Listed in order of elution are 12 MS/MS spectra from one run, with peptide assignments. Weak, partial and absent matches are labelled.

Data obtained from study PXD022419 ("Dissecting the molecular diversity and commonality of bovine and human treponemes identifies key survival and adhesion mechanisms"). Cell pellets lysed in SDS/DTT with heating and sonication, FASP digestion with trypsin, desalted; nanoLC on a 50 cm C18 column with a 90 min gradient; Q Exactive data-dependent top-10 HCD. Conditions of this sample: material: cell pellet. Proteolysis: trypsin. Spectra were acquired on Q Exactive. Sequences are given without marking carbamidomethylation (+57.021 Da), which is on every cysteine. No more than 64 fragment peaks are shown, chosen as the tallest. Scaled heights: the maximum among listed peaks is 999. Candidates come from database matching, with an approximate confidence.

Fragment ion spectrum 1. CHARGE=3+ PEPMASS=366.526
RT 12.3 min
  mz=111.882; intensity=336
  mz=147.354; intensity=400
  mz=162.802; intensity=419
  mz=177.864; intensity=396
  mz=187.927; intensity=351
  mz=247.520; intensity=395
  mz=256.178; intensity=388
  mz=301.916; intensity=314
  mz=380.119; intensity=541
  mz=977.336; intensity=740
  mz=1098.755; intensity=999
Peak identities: none
Assignment: unidentified
Measured neutral mass: 1096.556 Da

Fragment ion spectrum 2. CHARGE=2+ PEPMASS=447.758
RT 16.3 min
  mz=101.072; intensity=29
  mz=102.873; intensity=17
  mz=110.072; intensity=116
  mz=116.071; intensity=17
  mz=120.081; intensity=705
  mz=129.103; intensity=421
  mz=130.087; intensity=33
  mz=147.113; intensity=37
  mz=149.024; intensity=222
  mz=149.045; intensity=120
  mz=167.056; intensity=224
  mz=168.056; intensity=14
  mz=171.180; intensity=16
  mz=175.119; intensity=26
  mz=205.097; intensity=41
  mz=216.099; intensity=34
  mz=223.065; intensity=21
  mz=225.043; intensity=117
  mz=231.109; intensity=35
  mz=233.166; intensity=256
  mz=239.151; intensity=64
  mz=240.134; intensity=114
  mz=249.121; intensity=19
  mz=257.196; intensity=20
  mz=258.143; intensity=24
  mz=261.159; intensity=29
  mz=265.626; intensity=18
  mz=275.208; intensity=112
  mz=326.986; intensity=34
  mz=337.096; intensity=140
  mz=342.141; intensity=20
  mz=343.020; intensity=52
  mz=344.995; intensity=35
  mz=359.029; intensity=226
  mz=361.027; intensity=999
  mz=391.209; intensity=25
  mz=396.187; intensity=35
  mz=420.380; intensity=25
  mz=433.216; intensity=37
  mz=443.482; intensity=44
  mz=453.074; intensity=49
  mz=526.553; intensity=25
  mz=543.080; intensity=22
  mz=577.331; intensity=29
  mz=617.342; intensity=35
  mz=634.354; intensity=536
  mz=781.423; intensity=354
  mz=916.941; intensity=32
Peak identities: y1 = 147.113, y2 = 275.208, y5 = 577.331, y6 = 634.354, y7 = 781.423, y7++ = 391.209, b2 = 261.159, y1-H2O = 129.103, y1-NH3 = 130.087, y2-H2O = 257.196, a2 = 233.166, imm(Q) = 101.072, imm(F) = 120.081
Assignment: IFGSSQKK [0.80]; else another sequence or form [0.20]
Measured neutral mass: 893.501 Da

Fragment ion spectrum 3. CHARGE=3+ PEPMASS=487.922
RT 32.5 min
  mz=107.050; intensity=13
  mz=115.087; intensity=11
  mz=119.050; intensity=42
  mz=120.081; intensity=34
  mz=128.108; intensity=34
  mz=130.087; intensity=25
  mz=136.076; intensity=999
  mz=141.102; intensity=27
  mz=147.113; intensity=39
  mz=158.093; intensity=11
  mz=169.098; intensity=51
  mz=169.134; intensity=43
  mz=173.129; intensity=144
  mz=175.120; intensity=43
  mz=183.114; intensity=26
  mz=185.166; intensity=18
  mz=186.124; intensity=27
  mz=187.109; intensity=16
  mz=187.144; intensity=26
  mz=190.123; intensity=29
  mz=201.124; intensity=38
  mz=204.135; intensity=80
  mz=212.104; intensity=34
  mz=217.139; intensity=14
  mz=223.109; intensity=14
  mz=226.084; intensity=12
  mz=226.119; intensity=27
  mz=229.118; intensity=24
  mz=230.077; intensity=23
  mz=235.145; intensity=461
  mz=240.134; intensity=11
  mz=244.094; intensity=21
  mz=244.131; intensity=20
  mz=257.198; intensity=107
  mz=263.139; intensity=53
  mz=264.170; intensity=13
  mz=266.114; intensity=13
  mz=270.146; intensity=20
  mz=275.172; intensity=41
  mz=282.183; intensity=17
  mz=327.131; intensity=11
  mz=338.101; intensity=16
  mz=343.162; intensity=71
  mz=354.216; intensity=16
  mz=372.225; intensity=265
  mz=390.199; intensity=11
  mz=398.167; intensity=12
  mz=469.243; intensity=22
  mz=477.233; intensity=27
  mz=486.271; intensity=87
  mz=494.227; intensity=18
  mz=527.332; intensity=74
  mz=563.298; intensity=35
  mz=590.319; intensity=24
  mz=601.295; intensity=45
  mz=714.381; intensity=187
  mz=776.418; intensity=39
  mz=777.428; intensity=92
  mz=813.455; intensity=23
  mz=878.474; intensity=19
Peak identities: none
Assignment: unknown
Measured neutral mass: 1460.744 Da

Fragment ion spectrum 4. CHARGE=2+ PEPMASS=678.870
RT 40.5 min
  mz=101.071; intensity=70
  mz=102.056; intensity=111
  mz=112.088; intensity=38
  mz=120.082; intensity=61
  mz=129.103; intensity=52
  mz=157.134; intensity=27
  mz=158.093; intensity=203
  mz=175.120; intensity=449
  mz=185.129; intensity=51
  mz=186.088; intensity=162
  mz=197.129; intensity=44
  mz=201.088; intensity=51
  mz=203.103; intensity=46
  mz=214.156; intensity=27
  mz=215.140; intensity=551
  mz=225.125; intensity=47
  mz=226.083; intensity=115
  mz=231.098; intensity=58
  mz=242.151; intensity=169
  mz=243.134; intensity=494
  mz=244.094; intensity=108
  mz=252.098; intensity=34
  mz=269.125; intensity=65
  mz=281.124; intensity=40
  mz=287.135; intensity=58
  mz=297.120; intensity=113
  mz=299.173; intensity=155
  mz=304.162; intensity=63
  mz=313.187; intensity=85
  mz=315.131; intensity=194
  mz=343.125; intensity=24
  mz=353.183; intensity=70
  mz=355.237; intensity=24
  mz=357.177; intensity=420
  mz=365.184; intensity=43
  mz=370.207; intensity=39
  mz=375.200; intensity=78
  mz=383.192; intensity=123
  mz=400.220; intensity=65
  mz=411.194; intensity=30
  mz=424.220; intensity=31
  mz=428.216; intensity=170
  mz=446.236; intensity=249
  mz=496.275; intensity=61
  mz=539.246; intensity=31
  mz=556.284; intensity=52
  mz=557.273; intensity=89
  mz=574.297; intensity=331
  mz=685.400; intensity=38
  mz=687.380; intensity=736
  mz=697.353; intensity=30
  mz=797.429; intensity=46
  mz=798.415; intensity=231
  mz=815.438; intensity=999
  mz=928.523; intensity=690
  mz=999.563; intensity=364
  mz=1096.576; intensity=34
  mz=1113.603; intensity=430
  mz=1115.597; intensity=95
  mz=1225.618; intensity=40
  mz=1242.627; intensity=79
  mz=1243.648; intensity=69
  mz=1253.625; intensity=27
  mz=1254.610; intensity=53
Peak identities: none
Assignment: no reliable match
Measured neutral mass: 1355.725 Da
Part of the spectrum fits: IENALQLQAAER [z=2] - y1 = 175.120, b2 = 243.134, y2 = 304.162, b3 = 357.177, y3 = 375.200, b4 = 428.216, y4 = 446.236, y5 = 574.297, y6 = 687.380, y7 = 815.438, y8 = 928.523, y9 = 999.563, y10 = 1113.603

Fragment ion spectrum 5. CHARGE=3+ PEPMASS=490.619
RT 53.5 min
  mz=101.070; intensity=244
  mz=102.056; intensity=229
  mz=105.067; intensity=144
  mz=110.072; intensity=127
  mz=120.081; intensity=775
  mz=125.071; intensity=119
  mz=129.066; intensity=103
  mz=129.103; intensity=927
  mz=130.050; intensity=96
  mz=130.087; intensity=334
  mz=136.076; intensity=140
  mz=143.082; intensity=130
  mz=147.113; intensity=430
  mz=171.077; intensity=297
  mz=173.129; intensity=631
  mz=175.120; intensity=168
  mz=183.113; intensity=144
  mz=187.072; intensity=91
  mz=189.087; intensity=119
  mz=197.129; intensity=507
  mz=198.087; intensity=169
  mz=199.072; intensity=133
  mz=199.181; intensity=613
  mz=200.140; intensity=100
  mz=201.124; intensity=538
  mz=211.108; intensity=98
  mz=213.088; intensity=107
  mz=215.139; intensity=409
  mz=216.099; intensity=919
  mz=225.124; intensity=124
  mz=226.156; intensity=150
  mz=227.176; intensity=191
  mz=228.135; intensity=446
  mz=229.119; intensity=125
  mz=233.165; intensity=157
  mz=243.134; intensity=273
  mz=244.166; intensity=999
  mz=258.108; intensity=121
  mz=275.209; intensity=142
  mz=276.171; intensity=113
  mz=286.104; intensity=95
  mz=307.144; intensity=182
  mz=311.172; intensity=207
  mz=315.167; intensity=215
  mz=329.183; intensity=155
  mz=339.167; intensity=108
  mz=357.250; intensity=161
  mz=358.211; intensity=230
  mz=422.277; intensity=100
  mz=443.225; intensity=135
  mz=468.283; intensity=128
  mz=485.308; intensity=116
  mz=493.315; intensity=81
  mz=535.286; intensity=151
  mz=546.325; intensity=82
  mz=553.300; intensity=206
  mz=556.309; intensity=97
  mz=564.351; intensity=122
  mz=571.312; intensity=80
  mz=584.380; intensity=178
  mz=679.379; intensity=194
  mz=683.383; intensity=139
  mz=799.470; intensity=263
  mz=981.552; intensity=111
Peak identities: none
Assignment: no peptide assigned
Measured neutral mass: 1468.835 Da
Part of the spectrum fits: ELLNTVSQVQLPK [z=3] - y1 = 147.113, b2 = 243.134, y2 = 244.166, y3 = 357.250, y4 = 485.308, b5 = 571.312, y5 = 584.380, y7 = 799.470

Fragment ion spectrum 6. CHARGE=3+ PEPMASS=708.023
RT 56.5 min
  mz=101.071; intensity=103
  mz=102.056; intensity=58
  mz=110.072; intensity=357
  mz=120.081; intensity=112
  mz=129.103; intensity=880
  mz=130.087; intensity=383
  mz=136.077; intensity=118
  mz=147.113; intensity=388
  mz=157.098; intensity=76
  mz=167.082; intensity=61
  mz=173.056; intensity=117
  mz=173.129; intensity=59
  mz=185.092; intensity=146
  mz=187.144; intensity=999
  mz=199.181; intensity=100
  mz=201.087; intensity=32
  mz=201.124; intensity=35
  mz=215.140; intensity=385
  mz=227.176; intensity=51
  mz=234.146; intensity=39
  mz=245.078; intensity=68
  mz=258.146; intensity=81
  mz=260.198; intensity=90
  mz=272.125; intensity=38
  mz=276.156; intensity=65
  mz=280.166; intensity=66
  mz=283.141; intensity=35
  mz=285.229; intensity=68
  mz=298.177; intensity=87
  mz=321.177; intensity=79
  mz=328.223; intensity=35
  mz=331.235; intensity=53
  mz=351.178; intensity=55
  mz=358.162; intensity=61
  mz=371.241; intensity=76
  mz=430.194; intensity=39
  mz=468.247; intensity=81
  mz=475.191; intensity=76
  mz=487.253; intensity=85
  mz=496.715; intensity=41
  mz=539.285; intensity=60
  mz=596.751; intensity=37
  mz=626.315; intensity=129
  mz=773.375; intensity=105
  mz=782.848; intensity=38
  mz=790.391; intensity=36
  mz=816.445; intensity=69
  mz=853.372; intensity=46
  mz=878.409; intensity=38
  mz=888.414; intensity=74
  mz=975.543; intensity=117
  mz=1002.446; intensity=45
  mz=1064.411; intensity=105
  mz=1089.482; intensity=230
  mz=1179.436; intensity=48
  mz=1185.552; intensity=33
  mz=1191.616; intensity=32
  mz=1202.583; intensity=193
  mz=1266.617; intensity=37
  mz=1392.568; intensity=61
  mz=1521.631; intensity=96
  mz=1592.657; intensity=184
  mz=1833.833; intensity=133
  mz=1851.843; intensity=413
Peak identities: none
Assignment: none found
Measured neutral mass: 2121.047 Da
Part of the spectrum fits: TILSNDFSAFSSK [z=2] - y1 = 147.113, b2 = 215.140, y2 = 234.146, y3 = 321.177, b3 = 328.223, y4 = 468.247, y5 = 539.285, y6 = 626.315, y8 = 888.414, y9 = 1002.446, y10 = 1089.482

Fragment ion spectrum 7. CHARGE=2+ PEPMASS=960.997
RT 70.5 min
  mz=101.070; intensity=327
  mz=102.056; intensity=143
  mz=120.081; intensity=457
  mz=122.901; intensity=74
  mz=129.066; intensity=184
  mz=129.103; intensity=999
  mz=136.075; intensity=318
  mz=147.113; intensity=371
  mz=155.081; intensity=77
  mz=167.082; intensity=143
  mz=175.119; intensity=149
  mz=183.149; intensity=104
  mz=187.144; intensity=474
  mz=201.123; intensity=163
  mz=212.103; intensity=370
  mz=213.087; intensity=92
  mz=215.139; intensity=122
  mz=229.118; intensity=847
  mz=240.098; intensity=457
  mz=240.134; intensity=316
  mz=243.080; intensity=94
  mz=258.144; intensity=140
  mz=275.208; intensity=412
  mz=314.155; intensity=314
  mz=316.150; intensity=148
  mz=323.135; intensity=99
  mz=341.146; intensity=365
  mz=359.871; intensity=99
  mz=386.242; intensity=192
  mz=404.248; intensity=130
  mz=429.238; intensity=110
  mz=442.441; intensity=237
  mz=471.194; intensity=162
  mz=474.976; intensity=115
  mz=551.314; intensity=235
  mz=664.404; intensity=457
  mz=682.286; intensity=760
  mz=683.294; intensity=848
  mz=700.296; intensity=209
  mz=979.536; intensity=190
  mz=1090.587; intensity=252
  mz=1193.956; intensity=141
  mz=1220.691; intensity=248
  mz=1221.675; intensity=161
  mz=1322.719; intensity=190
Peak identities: none
Assignment: not identified
Measured neutral mass: 1919.979 Da

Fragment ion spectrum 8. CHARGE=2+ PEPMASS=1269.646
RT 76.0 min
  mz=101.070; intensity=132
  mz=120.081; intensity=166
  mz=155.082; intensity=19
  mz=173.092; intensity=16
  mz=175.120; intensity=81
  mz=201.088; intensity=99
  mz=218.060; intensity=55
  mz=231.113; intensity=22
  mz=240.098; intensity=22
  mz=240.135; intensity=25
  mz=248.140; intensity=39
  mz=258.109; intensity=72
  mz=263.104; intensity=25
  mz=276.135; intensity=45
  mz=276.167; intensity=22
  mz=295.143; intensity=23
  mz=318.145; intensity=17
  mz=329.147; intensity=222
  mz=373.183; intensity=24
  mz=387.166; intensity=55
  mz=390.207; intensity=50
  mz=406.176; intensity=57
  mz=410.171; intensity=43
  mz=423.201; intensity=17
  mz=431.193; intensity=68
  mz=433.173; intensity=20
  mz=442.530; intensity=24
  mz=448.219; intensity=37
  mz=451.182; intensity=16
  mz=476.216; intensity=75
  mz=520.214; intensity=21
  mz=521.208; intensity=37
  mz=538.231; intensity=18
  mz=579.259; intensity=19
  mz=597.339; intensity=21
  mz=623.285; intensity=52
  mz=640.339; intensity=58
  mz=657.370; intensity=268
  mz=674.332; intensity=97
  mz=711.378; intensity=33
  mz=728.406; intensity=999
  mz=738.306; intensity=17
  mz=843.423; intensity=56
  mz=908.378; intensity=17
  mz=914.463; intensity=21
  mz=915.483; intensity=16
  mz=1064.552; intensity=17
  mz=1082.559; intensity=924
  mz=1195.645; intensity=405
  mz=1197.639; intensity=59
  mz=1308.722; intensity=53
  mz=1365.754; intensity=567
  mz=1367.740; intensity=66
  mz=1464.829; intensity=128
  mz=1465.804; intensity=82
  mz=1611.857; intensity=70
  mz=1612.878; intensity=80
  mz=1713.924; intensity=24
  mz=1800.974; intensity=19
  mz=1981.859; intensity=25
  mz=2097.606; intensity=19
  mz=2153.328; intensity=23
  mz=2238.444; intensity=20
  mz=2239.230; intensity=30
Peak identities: none
Assignment: no peptide assigned
Measured neutral mass: 2537.277 Da
Part of the spectrum fits: AEQFFDSTFVGILPAADAPGINTR [z=2] - y1 = 175.120, b2 = 201.088, y2 = 276.167, b3 = 329.147, y3 = 390.207, b4 = 476.216, b5 = 623.285, y6 = 657.370, y7 = 728.406, b6 = 738.306, y9 = 914.463, y11 = 1082.559, y12 = 1195.645, y13 = 1308.722, y14 = 1365.754

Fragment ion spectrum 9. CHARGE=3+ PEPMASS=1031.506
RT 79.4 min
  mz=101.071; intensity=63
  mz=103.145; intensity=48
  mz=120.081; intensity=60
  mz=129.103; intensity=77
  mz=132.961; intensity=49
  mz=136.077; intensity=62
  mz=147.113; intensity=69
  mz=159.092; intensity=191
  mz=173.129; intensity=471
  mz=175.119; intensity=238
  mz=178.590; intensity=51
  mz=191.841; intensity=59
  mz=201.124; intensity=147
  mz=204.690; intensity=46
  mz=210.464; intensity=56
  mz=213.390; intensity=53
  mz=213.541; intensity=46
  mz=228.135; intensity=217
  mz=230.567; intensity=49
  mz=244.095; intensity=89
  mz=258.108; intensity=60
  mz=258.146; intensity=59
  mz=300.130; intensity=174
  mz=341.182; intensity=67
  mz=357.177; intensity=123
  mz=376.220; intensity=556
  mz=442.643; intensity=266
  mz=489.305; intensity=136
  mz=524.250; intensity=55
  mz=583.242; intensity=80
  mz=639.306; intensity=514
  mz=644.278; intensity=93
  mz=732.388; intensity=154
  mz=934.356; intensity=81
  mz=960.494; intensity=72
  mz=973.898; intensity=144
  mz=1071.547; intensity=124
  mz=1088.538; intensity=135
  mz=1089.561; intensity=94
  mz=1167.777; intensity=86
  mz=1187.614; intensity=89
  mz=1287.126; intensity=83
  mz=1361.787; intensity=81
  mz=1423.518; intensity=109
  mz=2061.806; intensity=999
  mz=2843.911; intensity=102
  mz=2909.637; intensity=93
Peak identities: y1 = 147.113, y3 = 376.220, y4 = 489.305, y6 = 732.388, y8 = 960.494, y9 = 1088.538, y10 = 1187.614, b2 = 201.124, y1-H2O = 129.103, y2-NH3 = 258.146, y9-NH3 = 1071.547, b4-H2O = 341.182, b9-H2O = 934.356, a2 = 173.129, int NNA = 300.130, int VQE = 357.177, imm(Q) = 101.071
Assignment: SITGSMDEMASGVVQINNAVQEVNEITQK [0.90]
Share of listed intensity explained: 38% | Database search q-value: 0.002 | Measured neutral mass: 3091.496 Da

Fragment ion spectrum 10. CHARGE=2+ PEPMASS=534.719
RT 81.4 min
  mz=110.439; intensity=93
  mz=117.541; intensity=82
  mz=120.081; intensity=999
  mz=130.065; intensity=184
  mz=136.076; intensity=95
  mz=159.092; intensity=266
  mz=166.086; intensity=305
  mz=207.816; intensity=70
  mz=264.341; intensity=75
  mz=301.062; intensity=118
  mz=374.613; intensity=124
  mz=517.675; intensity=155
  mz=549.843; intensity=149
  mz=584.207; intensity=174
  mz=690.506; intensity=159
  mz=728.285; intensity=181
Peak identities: none
Assignment: unidentified
Measured neutral mass: 1067.423 Da

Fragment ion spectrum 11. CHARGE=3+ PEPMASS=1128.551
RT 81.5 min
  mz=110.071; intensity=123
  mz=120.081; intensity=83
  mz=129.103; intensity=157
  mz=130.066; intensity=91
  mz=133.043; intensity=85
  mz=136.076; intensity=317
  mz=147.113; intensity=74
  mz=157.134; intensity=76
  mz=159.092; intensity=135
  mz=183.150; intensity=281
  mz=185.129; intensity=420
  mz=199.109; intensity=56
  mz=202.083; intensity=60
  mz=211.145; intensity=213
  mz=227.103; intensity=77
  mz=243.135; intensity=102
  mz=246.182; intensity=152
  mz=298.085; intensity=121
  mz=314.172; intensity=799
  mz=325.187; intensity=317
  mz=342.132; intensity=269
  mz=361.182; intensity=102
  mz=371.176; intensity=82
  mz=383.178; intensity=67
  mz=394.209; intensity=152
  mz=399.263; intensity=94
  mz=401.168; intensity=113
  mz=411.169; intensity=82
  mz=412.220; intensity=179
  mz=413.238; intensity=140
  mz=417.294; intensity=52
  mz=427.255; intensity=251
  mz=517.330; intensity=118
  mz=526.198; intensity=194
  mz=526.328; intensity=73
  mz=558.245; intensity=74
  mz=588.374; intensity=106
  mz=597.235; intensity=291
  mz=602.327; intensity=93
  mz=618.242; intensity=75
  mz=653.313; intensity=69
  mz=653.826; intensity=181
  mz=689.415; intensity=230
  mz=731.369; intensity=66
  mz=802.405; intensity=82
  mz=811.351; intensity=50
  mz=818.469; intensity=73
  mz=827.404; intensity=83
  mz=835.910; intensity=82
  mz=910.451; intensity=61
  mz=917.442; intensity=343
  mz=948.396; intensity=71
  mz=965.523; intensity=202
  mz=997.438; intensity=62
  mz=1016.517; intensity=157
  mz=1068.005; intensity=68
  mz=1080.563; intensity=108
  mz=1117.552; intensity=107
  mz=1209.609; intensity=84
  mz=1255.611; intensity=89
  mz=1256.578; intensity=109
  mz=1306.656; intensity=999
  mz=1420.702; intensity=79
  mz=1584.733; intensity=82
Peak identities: none
Assignment: no reliable match
Measured neutral mass: 3382.631 Da
Part of the spectrum fits: IAELVDEGTWCPLNSLYNPEDFETATGIVK [z=3] - y1 = 147.113, b2 = 185.129, y2 = 246.182, b3 = 314.172, b4 = 427.255, y5 = 517.330, y6 = 588.374, y7 = 689.415, y10 = 1080.563, y12 = 1306.656, y13 = 1420.702

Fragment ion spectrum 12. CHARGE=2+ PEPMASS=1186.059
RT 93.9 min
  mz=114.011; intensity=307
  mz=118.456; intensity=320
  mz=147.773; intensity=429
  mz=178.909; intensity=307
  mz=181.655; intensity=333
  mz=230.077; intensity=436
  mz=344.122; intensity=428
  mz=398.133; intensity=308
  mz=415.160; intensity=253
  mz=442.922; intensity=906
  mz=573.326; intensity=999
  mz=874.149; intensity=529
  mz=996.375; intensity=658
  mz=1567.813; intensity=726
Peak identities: y5 = 573.326, b2 = 230.077, b3 = 344.122, b4 = 415.160, b4-NH3 = 398.133
Assignment: DNNAWATFMDIINEYPESLK [0.60]; else another sequence or form [0.40]
Measured neutral mass: 2370.103 Da